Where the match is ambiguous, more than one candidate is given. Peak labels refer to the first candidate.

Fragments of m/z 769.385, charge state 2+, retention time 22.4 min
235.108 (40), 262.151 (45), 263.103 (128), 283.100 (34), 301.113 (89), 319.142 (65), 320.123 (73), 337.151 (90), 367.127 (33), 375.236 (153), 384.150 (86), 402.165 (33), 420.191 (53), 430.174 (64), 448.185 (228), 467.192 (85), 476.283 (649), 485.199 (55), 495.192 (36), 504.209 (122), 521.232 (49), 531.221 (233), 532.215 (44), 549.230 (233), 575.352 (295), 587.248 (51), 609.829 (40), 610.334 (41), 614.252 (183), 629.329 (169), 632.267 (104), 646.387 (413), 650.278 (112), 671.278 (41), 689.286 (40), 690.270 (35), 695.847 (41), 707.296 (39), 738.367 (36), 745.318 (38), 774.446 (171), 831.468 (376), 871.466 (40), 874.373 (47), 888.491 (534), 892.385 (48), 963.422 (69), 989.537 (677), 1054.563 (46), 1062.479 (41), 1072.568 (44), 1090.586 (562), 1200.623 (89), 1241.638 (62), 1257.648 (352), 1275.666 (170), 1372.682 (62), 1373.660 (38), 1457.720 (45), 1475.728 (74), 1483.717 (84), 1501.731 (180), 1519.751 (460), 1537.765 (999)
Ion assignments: 235.11 a2 | 262.15 y2 | 263.10 b2 | 301.11 internal DGQ | 320.12 b3 | 375.24 y3 | 402.17 internal DGQT | 420.19 a4 | 430.17 b4-H2O | 448.19 b4 | 476.28 y4 | 521.23 a5 | 531.22 b5-H2O | 549.23 b5 | 575.35 y5 | 609.83 y12(2+) | 610.33 y12(2+) iso1 | 629.33 y13-H2O(2+) | 632.27 b6-H2O | 646.39 y6 | 650.28 b6 | 689.29 b7-H2O | 690.27 b7-NH3 | 695.85 y14(2+) | 707.30 b7 | 774.45 y7 | 831.47 y8 | 871.47 y9-NH3 | 874.37 b9-H2O | 888.49 y9 | 892.39 b9 | 963.42 b10 | 989.54 y10 | 1062.48 b11 | 1072.57 y11-H2O | 1090.59 y11 | 1200.62 y12-H2O | 1257.65 y13-H2O | 1275.67 y13 | 1372.68 y14-H2O | 1373.66 y14-NH3 | 1537.77 precursor
Call: FDGQTTGGQAVTLSR
Est. probability: 0.99
Modifications: none
Chemical formula: C64H104N20O24
Bonds covered: 13 of 14
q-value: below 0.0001
Source protein: Outer membrane lipoprotein omp19 (omp19, P0C109)
Species: Brucella abortus
Measured neutral mass: 1536.755 Da
Order taken from the database: S14-R15

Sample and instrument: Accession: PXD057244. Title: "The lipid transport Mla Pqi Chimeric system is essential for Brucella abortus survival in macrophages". The sample is from Brucella abortus. Sample details: material: cell lysate; extract: Strep-tag affinity pull-down of MpcA (MagStrep XT beads). Enzyme: trypsin. Instrument | timsTOF Pro.